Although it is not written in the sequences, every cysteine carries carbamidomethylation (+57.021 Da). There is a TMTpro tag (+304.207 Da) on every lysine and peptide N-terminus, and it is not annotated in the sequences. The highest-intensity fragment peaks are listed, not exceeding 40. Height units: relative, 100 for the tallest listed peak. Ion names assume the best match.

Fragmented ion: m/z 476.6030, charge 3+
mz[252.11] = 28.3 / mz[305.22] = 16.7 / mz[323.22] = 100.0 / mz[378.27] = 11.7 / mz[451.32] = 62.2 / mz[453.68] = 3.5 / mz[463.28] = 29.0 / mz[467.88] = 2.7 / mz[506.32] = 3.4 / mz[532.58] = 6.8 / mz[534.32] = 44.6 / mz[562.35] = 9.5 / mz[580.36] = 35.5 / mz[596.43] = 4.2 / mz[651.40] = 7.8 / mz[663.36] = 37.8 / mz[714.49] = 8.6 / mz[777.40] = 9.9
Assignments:
mz,ion
451.32,y1
580.36,y2
651.40,y3
463.28,b2
534.32,b3
663.36,b4
777.40,b5
562.35,y2-H2O
506.32,a3
305.22,cleaved tag
Sequence: SAAENAEK
How sure: 0.99
Other contenders: none in contention
Formula: C48[13C]14H104N12[15N]4O21
Error: -2.9 ppm
Explained intensity: 61%
Bonds covered: 6 of 7
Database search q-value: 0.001
Protein's organism: Homo sapiens
Precursor neutral mass: 1426.787 Da

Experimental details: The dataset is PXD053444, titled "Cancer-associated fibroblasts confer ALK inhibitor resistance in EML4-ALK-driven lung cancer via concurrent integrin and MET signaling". Source species: Homo sapiens. Protein digestion was performed with trypsin. The instrument was Q Exactive.